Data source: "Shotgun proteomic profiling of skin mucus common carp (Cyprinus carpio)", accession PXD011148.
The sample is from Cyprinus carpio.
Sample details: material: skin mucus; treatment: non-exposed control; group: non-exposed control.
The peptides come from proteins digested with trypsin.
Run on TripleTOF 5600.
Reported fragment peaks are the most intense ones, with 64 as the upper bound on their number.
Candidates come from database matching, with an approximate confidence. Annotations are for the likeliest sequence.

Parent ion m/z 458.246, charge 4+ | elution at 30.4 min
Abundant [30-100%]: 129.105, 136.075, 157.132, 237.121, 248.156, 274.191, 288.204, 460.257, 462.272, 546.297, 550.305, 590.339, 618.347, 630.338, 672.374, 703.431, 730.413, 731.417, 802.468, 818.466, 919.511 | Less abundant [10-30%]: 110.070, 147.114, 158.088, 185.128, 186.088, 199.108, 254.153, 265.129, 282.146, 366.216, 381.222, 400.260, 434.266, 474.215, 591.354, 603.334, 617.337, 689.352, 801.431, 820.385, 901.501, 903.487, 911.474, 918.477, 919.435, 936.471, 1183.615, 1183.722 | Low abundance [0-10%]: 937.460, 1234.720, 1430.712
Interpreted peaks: 136.075 -> immonium Y, 147.114 -> y1, 186.088 -> b2, 248.156 -> y2, 460.257 -> y8^2+, 462.272 -> internal YKGI, 703.431 -> y6, 801.431 -> y7-NH3, 818.466 -> y7, 901.501 -> y8-H2O, 911.474 -> b8, 919.511 -> y8, 1183.615 -> y10
Possible sequences:
- GQYKGITYTDIKVDTK (90%)
Elemental formula: C82H132N20O27
Calculated monoisotopic mass: 1828.9571 Da
Share of listed intensity explained: 30%
Bond coverage: 7 of 15
Residues whose order the peaks leave open: G1-Q2, Y3-I6, T7-Y8, I11-D14